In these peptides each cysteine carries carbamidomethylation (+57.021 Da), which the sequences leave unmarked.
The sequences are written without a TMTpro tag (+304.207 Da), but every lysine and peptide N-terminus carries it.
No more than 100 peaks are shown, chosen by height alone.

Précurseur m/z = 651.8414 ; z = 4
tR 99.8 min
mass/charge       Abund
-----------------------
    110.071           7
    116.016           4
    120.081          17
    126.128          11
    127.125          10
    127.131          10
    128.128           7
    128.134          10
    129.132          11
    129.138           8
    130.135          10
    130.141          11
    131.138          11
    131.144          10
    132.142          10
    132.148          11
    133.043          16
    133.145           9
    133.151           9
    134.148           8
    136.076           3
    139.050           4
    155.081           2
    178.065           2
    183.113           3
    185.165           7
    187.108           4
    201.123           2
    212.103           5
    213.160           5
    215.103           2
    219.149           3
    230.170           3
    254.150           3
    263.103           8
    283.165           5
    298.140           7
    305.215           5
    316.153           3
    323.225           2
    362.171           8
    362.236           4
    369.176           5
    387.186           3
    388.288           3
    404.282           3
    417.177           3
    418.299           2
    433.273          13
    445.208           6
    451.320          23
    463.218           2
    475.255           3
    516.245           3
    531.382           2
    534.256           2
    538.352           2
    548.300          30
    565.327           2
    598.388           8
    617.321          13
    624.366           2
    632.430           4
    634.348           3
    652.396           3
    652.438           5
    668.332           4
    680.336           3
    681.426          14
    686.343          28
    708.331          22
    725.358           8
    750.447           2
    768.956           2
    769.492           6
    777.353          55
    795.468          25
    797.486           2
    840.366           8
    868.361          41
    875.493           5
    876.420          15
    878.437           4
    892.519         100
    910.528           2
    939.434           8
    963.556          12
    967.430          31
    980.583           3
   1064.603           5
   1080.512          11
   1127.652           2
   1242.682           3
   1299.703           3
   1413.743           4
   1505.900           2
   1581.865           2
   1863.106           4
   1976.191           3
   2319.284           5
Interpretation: unknown
Observed mass: 2603.336 Da

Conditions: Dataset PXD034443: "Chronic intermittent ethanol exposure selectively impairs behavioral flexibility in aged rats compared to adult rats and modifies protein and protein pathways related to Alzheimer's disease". The biological material was derived from Rattus norvegicus. The sample: material: hippocampus; time: young adult (8 weeks old at start); tmt mix: ethanol gavage and water gavage rats; fraction: 6. The protein sample was treated with trypsin for digestion. Instrument used: Q Exactive HF.